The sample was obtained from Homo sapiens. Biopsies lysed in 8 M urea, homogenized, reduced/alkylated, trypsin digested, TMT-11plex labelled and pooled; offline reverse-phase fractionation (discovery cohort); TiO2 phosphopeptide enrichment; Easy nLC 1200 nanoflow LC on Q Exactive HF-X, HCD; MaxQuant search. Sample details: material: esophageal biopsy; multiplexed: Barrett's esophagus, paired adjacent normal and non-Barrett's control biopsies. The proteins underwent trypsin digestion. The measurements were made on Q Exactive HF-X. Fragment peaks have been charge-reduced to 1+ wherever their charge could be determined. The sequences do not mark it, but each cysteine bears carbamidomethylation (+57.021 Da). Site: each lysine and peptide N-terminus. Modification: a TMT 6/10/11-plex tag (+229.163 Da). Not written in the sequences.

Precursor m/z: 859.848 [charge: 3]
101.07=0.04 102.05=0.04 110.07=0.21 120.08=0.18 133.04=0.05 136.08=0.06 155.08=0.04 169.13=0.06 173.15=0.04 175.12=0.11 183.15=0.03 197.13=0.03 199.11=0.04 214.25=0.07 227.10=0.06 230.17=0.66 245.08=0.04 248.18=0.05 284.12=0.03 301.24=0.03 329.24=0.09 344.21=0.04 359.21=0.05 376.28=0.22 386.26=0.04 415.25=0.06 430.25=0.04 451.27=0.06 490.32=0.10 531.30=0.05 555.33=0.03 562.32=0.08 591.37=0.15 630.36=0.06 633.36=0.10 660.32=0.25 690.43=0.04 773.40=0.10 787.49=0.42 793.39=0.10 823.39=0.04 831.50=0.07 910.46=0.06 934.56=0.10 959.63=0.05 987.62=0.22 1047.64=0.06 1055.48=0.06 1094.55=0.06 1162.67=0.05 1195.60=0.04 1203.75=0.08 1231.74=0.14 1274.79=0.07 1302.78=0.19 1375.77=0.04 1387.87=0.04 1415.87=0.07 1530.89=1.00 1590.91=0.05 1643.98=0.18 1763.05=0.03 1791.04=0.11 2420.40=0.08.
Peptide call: EATVKPFAIDIFPVTNK (prob. 99%)
Intensity explained: 66%; Backbone bonds with an ion: 15 of 16; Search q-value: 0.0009; Source protein: Inactive C-alpha-formylglycine-generating enzyme 2 (SUMF2, Q8NBJ7); Protein's organism: Homo sapiens; Residues the ladder does not order: P6-F7
Assigned peaks: imm(E) 102.05; imm(F) 120.08; internal PV-28 169.13; internal PV 197.13; intact tag 230.17; b1 359.21; y1 376.28; b2 430.25; y2 490.32; b3 531.30; y3 591.37; b4 630.36; y4 690.43; y5 787.49; y6 934.56; a5 959.63; b5 987.62; y7 1047.64; y8 1162.67; a7 1203.75; b7 1231.74; a8 1274.79; b8 1302.78; a9 1387.87; b9 1415.87; b10 1530.89; y12 1590.91; b11 1643.98; a12 1763.05; b12 1791.04